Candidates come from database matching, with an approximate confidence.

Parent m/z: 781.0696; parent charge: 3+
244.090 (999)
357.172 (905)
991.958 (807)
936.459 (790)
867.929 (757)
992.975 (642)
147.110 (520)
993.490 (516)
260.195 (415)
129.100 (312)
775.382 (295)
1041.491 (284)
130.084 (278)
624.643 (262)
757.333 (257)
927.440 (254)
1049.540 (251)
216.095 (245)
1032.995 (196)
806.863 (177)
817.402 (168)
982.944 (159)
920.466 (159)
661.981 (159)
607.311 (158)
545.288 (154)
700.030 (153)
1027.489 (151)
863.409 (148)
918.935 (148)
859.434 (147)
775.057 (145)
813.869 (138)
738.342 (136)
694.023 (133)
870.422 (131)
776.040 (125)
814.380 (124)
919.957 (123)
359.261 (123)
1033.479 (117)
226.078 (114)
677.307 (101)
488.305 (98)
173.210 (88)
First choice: NELLHTSGHAHREELEEVLK
Reliability: very likely, 90%
Theoretical neutral mass: 2340.1822 Da
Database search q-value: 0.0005
Measured neutral mass: 2340.187 Da
Stretches of unproven order: N1-E2, S7-E16
Identified fragments:
y1-H2O+ 129.100
y1-NH3+ 130.084
y1+ 147.110
a2+ 216.095
b2-H2O+ 226.078
b2+ 244.090
y2+ 260.195
b3+ 357.172
y3+ 359.261
y4+ 488.305
b5+ 607.311
y18+++ 700.030
precursor-H2O+++ 775.057
precursor-NH3+++ 775.382
y14++ 817.402
y15++ 867.929
b16++ 927.440
y16++ 936.459
b17-H2O++ 982.944
b17++ 991.958
b18++ 1041.491
y18++ 1049.540

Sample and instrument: Conditions of this sample: organism: Nicotiana benthamiana. Digestion enzyme: trypsin. Instrument: Orbitrap Exploris 480; fragmentation: HCD.